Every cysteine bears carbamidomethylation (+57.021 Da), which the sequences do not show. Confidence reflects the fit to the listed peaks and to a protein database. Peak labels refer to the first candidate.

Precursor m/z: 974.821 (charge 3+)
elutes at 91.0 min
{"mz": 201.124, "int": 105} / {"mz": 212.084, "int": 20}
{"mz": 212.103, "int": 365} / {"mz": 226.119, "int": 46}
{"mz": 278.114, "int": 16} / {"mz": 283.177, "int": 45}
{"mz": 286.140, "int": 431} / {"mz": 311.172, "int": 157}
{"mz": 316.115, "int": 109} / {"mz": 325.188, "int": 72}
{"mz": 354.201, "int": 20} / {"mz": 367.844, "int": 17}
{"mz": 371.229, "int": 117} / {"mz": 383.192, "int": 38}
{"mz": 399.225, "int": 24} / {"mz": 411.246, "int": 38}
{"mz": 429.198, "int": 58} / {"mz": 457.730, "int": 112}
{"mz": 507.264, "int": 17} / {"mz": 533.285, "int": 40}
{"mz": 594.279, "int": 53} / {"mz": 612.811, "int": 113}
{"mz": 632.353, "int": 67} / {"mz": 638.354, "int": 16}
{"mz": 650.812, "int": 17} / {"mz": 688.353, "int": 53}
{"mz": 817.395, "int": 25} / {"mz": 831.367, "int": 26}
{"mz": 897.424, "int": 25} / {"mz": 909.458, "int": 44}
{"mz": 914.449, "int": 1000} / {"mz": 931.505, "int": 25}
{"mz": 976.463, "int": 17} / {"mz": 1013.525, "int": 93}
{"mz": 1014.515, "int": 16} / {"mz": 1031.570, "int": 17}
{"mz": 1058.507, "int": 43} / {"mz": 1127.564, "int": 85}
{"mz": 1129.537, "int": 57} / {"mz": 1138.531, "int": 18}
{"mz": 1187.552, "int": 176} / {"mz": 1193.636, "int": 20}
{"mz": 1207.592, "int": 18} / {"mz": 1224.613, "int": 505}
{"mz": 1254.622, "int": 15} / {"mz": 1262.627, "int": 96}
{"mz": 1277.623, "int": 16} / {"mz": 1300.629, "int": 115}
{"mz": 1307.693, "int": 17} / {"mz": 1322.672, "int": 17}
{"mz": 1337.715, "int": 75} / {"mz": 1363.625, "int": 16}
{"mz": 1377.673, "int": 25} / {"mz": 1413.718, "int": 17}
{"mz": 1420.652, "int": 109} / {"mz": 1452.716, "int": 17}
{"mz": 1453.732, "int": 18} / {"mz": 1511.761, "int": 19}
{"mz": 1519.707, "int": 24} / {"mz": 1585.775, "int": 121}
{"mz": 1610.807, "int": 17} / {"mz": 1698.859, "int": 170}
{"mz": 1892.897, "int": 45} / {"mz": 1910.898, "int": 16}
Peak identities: y3 = 411.246 | y5 = 688.353 | y6 = 817.395 | y7 = 914.449 | y7 2+ = 457.730 | y8 = 1013.525 | y8 2+ = 507.264 | y9 = 1127.564 | y10 = 1224.613 | y10 2+ = 612.811 | y11 = 1337.715 | y12 = 1452.716 | y15 = 1892.897 | y21 2+ = 1262.627 | b3 = 286.140 | b4 = 399.225 | b9 = 931.505 | b11 = 1193.636 | b12 = 1307.693 | b14 = 1585.775 | b15 = 1698.859 | y7-NH3 = 897.424 | y10-NH3 = 1207.592 | b13-NH3 = 1453.732 | a4 = 371.229 | int. PN = 212.103 | int. PQ = 226.119 | int. YN = 278.114 | int. PNV = 311.172 | int. PQV = 325.188 | int. PQVAH = 533.285 | int. PQVAHV = 632.353
Candidate: GLDIPQVAHVYNYDLPNVPENYVHR
Posterior probability: 0.99
Also possible: nothing close
Elemental formula: C133H196N36O39
Neutral mass: 2921.441 Da

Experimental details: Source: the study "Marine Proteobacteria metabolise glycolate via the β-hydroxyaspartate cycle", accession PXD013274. Taxonomy: Paracoccus denitrificans PD1222. The sample: strain: PD1222; material: cells; time: mid-exponential phase; extract: SDS lysate, tryptic peptides (SP3). The digest was prepared with trypsin. MS instrument: Q Exactive.